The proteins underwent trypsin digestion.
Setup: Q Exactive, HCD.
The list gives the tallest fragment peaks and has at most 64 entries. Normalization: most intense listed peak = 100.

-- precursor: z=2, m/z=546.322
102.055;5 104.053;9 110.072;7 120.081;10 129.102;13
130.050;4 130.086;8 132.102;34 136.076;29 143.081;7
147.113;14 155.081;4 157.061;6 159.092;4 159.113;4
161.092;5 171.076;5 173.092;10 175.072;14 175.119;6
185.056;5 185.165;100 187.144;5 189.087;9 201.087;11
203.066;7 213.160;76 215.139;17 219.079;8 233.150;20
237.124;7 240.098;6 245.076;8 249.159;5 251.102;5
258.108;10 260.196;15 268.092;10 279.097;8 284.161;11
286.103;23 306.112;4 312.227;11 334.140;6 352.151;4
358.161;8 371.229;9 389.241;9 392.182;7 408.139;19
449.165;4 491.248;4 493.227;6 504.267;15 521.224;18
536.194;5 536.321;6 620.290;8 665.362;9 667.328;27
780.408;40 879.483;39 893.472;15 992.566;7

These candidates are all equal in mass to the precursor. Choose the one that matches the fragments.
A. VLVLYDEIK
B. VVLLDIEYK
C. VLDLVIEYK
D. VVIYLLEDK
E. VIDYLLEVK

Option A, VLVLYDEIK.

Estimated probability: 99%
What each peak is: 147.113: y1; 260.196: y2; 389.241: y3; 504.267: y4; 667.328: y5; 780.408: y6; 879.483: y7; 992.566: y8; 213.160: b2; 312.227: b3; 129.102: y1-18; 130.086: y1-17; 371.229: y3-18; 185.165: a2; 245.076: internal DE; 251.102: internal YD-28; 279.097: internal YD; 358.161: internal DEI; 392.182: internal LYD; 408.139: internal YDE; 491.248: internal VLYD; 521.224: internal LYDE; 102.055: imm. E; 136.076: imm. Y